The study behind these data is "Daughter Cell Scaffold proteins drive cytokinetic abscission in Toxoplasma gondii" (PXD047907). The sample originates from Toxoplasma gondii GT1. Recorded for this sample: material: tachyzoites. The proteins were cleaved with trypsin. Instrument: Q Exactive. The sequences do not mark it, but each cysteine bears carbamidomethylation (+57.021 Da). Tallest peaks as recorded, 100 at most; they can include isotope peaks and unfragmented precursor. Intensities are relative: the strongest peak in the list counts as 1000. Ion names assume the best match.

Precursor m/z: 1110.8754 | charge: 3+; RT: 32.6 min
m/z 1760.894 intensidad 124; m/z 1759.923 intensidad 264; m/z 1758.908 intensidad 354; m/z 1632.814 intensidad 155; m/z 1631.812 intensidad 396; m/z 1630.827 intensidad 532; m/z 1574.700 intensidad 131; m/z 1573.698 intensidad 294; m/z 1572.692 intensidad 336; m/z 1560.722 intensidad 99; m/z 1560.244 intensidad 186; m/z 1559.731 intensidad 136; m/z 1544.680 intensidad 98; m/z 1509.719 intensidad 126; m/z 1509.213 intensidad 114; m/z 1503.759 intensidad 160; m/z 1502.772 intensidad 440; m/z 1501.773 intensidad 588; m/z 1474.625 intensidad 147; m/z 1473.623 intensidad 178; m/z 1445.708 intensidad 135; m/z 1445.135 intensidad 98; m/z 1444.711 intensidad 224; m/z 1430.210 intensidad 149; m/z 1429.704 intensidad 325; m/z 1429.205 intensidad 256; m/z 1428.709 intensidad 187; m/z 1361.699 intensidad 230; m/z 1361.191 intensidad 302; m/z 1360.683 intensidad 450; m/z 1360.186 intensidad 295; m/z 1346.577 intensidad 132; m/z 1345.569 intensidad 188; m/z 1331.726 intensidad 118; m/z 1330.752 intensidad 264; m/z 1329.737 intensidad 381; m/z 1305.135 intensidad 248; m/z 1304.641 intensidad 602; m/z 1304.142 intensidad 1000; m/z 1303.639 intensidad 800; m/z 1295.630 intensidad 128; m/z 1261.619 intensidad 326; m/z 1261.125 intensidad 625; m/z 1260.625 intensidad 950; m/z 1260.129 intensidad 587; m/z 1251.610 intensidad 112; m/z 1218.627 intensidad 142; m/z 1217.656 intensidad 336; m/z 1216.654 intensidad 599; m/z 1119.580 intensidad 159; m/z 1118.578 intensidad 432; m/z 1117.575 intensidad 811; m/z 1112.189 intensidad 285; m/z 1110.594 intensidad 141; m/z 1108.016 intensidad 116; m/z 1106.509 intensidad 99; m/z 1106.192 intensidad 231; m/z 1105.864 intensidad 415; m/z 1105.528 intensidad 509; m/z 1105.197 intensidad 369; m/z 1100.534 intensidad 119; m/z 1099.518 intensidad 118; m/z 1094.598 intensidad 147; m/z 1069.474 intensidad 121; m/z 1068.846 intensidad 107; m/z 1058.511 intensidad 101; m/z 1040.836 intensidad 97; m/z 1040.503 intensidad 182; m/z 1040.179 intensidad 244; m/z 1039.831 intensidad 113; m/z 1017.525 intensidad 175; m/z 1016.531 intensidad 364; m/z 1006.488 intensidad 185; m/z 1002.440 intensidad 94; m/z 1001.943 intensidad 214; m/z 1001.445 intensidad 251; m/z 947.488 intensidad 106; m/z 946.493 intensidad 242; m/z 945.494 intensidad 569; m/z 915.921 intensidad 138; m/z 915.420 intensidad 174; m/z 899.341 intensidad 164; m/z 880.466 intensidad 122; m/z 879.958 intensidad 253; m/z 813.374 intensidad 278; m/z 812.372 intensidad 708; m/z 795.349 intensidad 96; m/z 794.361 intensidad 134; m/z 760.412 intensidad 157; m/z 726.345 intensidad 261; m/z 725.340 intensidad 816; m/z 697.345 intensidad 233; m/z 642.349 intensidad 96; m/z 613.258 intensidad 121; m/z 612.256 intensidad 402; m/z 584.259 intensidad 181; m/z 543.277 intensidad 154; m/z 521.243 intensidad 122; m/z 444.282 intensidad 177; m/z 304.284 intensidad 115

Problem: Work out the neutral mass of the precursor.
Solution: Subtract 1.00728 from the m/z and multiply the result by 3: 3329.604 Da.

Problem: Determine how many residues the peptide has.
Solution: It has 29 residues.

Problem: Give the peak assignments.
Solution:
444.282,y4
760.412,y6 +CR
945.494,y8 +GQ
1016.531,y9 +A
1117.575,y10 +T
1216.654,y11 +V
1329.737,y12 +I
1501.773,y14 +GD
1630.827,y15 +E
1758.908,y16 +K
879.958,y16++
1260.129,y22++
1303.639,y23++ +S
1360.186,y24++ +L
1428.709,y25++ +H
1039.831,y27+++ +TC
612.256,b5
725.340,b6 +L
812.372,b7 +S
1345.569,b11
1473.623,b12 +Q
1572.692,b13 +V
915.420,b15++ +KE
1001.445,b17++ +GD
1251.610,y22-NH3++
794.361,b7-H2O
795.349,b7-NH3
584.259,a5
697.345,a6
1105.197,precursor-NH3+++
613.258,b5 13C
726.345,b6 13C
813.374,b7 13C
880.466,y16++ 13C
915.921,b15++ 13C
946.493,y8 13C
947.488,y8 13C2
1001.943,b17++ 13C
1002.440,b17++ 13C2
1105.528,precursor-NH3+++ 13C
1105.864,precursor-NH3+++ 13C2
1106.192,precursor-NH3+++ 13C3
1118.578,y10 13C
1119.580,y10 13C2
1217.656,y11 13C
1260.625,y22++ 13C
1261.125,y22++ 13C2
1261.619,y22++ 13C3
1304.142,y23++ 13C
1304.641,y23++ 13C2
1305.135,y23++ 13C3
1346.577,b11 13C
1360.683,y24++ 13C
1361.191,y24++ 13C2
1361.699,y24++ 13C3
1429.205,y25++ 13C
1429.704,y25++ 13C2
1430.210,y25++ 13C3
1474.625,b12 13C
1502.772,y14 13C
1573.698,b13 13C
1574.700,b13 13C2
1759.923,y16 13C

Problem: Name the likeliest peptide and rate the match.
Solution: NVTCHLSPCFEQVKEGDIVTAGQCRPLSK
ID confidence: 0.99